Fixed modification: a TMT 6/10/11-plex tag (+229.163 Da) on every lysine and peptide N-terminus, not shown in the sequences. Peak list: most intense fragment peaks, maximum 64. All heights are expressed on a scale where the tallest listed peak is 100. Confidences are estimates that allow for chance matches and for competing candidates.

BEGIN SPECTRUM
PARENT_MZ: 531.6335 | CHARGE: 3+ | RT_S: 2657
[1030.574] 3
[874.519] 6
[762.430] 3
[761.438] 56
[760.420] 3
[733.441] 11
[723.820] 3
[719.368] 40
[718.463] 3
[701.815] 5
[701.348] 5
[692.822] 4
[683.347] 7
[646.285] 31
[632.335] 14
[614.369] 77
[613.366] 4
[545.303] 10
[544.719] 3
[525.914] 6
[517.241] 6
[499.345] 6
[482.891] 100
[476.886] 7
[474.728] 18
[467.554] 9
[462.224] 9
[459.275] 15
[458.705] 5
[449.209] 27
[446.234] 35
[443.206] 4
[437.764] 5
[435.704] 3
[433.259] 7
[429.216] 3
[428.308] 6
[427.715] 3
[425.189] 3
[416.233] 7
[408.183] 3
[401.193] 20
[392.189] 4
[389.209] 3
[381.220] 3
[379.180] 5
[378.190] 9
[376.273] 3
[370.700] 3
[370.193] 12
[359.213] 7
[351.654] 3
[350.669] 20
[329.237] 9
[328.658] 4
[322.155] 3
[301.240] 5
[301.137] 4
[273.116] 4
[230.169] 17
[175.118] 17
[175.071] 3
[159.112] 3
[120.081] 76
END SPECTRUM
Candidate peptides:
* VVADFLSSVGVDR, high, 90%
PTMs: only the fixed ones
Calculated monoisotopic mass: 1591.8773 Da
Mass error: +0.9 ppm
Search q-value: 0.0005
Observed mass: 1591.879 Da
Stretches of unproven order: V11-D12
Peak labels:
614.369: b4
120.081: immonium F
761.438: b5
719.368: y7
446.234: y4
230.169: tag ion
175.118: y1
632.335: y6
733.441: a5
545.303: y5
329.237: b1
499.345: b3
874.519: b6
428.308: b2
301.240: a1
701.348: y7-H2O
273.116: y2-NH3
389.209: y3
175.071: int SS
1030.574: b8-H2O

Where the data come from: TMT-labelled peptides; LC-MS/MS with Top10 HCD, isolation window 2, stepped collision energy 45, 60 min gradient. Proteolysis was carried out with trypsin. Tandem mass spectra were obtained by HCD.